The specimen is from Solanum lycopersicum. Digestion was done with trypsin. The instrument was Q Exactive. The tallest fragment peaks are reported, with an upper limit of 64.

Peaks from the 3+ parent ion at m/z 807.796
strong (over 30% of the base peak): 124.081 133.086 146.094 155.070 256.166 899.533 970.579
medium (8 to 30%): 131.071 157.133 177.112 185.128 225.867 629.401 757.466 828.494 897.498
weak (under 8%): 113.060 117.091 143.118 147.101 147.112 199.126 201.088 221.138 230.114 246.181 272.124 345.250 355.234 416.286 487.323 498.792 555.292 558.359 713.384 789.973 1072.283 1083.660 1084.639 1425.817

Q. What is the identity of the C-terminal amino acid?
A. It is lysine (K).

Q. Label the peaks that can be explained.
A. 147.112 -> y1 +K | 246.181 -> y2 +V | 345.250 -> y3 +V | 416.286 -> y4 +A | 487.323 -> y5 +A | 558.359 -> y6 +A | 629.401 -> y7 +A | 757.466 -> y8 +Q | 828.494 -> y9 +A | 899.533 -> y10 +A | 970.579 -> y11 +A | 1083.660 -> y12 +I | 1425.817 -> y16 | 185.128 -> b2 +AI | 256.166 -> b3 +A | 355.234 -> b4 +V | 897.498 -> b10 | 157.133 -> a2 | 201.088 -> int AE | 272.124 -> int AEA

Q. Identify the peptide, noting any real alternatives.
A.
1) AIAVAEATAVVAEAAIAAAQAAAAVVK - very strong

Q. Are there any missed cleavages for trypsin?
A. No missed sites.